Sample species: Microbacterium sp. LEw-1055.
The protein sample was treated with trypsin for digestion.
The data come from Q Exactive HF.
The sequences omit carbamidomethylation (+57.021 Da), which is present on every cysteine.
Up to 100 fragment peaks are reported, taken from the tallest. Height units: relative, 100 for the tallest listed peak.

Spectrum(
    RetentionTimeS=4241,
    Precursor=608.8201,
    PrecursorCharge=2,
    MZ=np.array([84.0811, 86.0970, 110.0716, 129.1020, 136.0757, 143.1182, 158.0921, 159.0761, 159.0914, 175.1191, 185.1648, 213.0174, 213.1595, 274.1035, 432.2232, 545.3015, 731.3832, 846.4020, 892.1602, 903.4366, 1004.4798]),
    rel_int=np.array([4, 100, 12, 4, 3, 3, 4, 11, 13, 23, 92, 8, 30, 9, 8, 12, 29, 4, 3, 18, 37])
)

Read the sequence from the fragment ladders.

Given a precursor m/z of 608.8201 and a charge of 2+, the neutral mass equals 1215.626 Da.

Reading from the C-terminal end, the y series starts at water plus a proton (19.018):
y1 175.1191: +156.1013 = R
y3 432.2232: +257.1041 = possibly A + W, or E + Q (order not shown)
y4 545.3015: +113.0783 = L/I
y5 731.3832: +186.0817 = W
y6 846.4020: +115.0188 = D
y7 903.4366: +57.0346 = G
y8 1004.4798: +101.0432 = T
MH+ exceeds the last y ion by 212.15, corresponding to possibly L/I + V (order not shown)

Sequence with mass gaps: <212.15>TGDWL<257.1041>R. Any L could be I.

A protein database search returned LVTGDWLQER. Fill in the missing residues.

LV weighs 212.152, for the gap of 212.15.
QE weighs 257.101, for the gap of 257.1041.
Peptide mass: 1215.625 Da (calculated).

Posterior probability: 99%
Labelled peaks: 175.1191: y1; 432.2232: y3; 545.3015: y4; 731.3832: y5; 846.4020: y6; 903.4366: y7; 1004.4798: y8; 213.1595: b2; 158.0921: y1-NH3; 185.1648: a2; 159.0761: int TG; 274.1035: int TGD; 86.0970: L/I immonium; 159.0914: W immonium